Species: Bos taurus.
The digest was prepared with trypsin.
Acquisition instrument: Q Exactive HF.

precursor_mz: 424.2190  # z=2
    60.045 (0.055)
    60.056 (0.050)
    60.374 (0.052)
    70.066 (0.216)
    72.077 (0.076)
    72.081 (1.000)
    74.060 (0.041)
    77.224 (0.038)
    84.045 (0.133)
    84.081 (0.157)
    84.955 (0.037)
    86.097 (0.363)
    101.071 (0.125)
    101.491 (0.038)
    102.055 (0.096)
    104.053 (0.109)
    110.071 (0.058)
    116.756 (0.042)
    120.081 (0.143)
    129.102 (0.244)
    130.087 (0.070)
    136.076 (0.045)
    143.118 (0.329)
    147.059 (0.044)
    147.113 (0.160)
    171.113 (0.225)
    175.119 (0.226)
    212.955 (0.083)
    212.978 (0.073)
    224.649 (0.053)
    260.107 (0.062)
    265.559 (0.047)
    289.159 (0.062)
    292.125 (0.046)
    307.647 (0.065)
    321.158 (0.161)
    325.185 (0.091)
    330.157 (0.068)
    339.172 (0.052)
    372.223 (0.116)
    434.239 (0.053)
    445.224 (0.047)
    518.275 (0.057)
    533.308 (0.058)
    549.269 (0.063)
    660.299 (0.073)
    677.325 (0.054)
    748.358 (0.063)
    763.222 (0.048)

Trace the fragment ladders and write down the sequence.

Since the precursor at m/z 424.2190 has charge 2+, its neutral mass is 846.423 Da.

Series: y; read from: C-terminus; start: water plus a proton (19.018):
y1 147.113: +128.095 = K
y2 321.158: +174.045 = C(+71.04)
y3 434.239: +113.081 = L/I
y4 549.269: +115.030 = D
y5 677.325: +128.056 = Q
y6 748.358: +71.033 = A
Beyond the last y ion, up to the whole peptide (MH+): 99.07 = V

Result: VAQDLC[Propionamide]K, 846.427 Da (calculated). The ladders do not distinguish L from I.

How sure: 99%
Fragment ions: y1 = 147.113; y2 = 321.158; y3 = 434.239; y4 = 549.269; y5 = 677.325; y5^2 = 339.172; y6 = 748.358; b2 = 171.113; y1-18 = 129.102; y1-17 = 130.087; y5-17 = 660.299; y5-18^2 = 330.157; a2 = 143.118; immonium V = 72.081; immonium Q-17 = 84.045; immonium K-17 = 84.081; immonium L/I = 86.097; immonium Q = 101.071